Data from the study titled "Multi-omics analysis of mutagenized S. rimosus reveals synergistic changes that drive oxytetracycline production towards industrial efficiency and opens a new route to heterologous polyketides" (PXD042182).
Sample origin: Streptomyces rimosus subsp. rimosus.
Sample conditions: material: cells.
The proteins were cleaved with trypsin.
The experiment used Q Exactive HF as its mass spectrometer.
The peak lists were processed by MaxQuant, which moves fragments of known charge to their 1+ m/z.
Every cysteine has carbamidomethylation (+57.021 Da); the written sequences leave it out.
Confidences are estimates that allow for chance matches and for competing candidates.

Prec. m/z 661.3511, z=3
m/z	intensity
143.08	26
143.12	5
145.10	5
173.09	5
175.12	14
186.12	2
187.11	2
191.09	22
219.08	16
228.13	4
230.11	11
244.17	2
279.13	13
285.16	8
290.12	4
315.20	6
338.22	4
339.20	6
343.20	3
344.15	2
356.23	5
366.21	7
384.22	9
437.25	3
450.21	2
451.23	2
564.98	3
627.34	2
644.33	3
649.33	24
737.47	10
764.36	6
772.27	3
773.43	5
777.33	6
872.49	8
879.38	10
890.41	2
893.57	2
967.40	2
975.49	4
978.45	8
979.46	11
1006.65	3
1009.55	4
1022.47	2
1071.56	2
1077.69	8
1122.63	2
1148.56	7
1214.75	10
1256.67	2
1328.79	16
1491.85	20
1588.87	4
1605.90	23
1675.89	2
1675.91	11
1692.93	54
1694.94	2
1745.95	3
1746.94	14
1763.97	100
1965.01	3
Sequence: SMASNYNHALRPPVVAVR (secure)
Molecular formula: C86H140N28O24S | Theoretical neutral mass: 1981.0316 Da | Precursor error: -0.1 ppm | Matched intensity: 57% | Taxon: Streptomyces rimosus | Measured neutral mass: 1981.031 Da
Peak labels: y1 = 175.12, a2 = 191.09, b2 = 219.08, b3 = 290.12, y15+++ = 564.98, y7 = 737.47, y8 = 893.57, y9 = 1006.65, y10 = 1077.69, y11 = 1214.75, y12 = 1328.79, y13 = 1491.85, y14-NH3 = 1588.87, y14 = 1605.90, y15-NH3 = 1675.91, y15 = 1692.93, y16-H2O = 1745.95, y16-NH3 = 1746.94, y16 = 1763.97